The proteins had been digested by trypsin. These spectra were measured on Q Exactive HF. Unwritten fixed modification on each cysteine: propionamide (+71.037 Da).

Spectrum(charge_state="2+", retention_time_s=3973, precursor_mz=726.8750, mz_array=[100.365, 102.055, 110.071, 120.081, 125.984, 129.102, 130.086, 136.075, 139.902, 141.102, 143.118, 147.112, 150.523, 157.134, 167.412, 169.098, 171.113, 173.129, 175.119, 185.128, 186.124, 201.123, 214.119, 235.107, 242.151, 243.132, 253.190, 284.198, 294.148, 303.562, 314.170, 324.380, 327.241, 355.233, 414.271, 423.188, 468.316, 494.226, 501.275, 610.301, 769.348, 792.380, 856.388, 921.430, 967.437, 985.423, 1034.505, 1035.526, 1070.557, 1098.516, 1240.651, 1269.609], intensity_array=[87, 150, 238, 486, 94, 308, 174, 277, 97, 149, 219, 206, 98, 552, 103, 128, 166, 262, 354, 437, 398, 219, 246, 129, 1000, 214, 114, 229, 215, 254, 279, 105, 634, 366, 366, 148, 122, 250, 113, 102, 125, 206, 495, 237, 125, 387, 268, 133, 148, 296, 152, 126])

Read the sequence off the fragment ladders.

At charge 2+, a precursor m/z of 726.8750 gives a neutral mass of 1451.735 Da.

y series from the C-terminal end, starting value H2O + H+ (19.018):
y1 147.112: +128.094 = K
y2 294.148: +147.036 = M(+15.99)
y3 423.188: +129.040 = E
y4 494.226: +71.038 = A
y ion 769.348: +275.122 = possibly F + Q, or K + M(+15.99)
y ion 856.388: +87.040 = S
y ion 985.423: +129.035 = E
y ion 1098.516: +113.093 = L/I
Final y -> MH+: 354.23 = unidentified residues

Stepping through the b ions from the N-terminus, beginning from a proton (1.007):
b2 185.128: +184.121 = possibly A + L/I
b3 242.151: +57.023 = G
b4 355.233: +113.082 = L/I
b5 468.316: +113.083 = L/I

Combined: [184.121 Da]GLLES[275.122 Da]AEM[+15.9949]K. These steps give only the mass of each gap. Each L may be isoleucine.

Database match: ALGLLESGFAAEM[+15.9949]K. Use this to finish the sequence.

- AL: calculated 184.121, observed 184.121
- GFA: calculated 275.127, observed 275.122
Calculated mass 1451.733 Da; observed 1451.735 Da.

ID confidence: 99%
Ions assigned:
m/z 147.112: y1
m/z 294.148: y2
m/z 423.188: y3
m/z 494.226: y4
m/z 769.348: y7
m/z 856.388: y8
m/z 985.423: y9
m/z 1098.516: y10
m/z 185.128: b2
m/z 242.151: b3
m/z 355.233: b4
m/z 468.316: b5
m/z 129.102: y1-H2O
m/z 130.086: y1-NH3
m/z 921.430: y9-CH4SO
m/z 157.134: a2
m/z 327.241: a4
m/z 143.118: LG-CO internal
m/z 171.113: LG internal
m/z 243.132: LE internal
m/z 284.198: LGL internal
m/z 102.055: E immonium
m/z 120.081: F immonium